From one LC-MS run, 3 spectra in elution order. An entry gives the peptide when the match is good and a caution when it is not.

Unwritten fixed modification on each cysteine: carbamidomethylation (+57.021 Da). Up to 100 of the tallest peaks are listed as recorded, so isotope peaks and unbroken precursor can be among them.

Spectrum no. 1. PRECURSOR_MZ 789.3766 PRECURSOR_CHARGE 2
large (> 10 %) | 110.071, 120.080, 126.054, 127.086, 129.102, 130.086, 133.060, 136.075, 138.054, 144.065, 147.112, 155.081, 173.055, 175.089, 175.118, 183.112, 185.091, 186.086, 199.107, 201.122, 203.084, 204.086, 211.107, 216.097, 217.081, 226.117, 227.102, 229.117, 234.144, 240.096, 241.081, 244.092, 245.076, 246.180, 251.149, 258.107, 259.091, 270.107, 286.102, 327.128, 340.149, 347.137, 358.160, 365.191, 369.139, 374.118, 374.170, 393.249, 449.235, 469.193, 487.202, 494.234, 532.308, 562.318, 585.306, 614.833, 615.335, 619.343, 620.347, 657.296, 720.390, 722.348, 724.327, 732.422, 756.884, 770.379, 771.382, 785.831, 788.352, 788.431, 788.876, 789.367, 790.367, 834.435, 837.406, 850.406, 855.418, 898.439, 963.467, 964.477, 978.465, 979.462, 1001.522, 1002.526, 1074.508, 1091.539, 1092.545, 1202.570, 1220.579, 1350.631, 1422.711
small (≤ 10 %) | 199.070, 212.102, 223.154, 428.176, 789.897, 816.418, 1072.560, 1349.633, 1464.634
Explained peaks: [(147.112, "y(1) +K"), (246.180, "y(2) +V"), (393.249, "y(3) +F"), (619.343, "y(5) +PE"), (720.390, "y(6) +T"), (834.435, "y(7) +N"), (963.467, "y(8) +E"), (1091.539, "y(9) +Q"), (1220.579, "y(10) +E"), (1464.634, "y(12) +DE"), (229.117, "b(2) +ID"), (358.160, "b(3) +E"), (487.202, "b(4) +E"), (129.102, "y(1)-H2O"), (130.086, "y(1)-NH3"), (816.418, "y(7)-H2O"), (1074.508, "y(9)-NH3"), (1202.570, "y(10)-H2O"), (211.107, "b(2)-H2O"), (340.149, "b(3)-H2O"), (469.193, "b(4)-H2O"), (201.122, "a(2)"), (789.367, "parent++"), (374.118, "int. DEE"), (374.170, "int. PEF"), (120.080, "immonium F"), (620.347, "y(5) isotope"), (964.477, "y(8) isotope"), (1092.545, "y(9) isotope")]
Top candidate: IDEEQENTPEFVK (90%)
Formula: C68H104N16O27; Precursor mass error: +8.2 ppm; Share of listed intensity explained: 35%; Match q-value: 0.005; Order taken from the database: P9-E10

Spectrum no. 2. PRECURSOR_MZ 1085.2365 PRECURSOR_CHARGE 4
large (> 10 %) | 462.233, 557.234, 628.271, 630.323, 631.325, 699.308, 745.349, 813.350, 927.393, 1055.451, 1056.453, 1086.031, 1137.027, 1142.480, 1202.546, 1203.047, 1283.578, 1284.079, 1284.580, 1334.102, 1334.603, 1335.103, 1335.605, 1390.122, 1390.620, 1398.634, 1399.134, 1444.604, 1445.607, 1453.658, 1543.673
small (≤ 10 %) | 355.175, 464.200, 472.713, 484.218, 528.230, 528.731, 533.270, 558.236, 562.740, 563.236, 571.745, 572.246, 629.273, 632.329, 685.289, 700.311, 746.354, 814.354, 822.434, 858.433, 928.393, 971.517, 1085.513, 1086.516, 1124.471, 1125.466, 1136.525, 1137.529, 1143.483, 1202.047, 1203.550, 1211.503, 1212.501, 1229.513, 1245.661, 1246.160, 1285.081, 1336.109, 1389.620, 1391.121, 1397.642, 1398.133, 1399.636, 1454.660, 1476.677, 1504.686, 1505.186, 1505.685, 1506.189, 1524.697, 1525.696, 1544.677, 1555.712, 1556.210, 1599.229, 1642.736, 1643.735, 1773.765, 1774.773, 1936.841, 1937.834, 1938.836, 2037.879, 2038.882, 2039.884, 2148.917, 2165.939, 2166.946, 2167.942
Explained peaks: no ion series assigned
Top candidate: unassigned

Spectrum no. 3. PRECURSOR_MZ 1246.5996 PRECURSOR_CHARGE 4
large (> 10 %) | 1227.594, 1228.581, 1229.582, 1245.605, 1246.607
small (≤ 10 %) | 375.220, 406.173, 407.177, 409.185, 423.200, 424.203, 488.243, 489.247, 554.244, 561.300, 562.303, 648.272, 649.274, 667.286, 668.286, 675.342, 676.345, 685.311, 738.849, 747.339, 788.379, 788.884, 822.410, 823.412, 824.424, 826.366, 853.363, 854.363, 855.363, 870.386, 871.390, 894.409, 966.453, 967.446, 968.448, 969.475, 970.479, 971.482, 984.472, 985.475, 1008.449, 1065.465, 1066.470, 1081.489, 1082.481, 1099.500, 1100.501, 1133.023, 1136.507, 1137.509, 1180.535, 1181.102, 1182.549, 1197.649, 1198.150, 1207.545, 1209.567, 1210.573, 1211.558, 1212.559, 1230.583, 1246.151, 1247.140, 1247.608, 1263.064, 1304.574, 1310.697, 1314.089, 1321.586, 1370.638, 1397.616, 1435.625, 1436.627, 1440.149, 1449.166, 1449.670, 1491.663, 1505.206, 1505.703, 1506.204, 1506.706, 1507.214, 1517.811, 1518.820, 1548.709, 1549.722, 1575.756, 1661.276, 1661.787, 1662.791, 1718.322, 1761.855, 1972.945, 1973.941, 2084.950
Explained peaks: no ion series assigned
Top candidate: no confident match

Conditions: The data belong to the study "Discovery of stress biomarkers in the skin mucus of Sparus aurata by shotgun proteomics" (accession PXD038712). The sample originates from Sparus aurata. Conditions of this sample: material: skin mucus; treatment: hypoxia. The protein sample was treated with trypsin for digestion. The spectra were recorded on Q Exactive.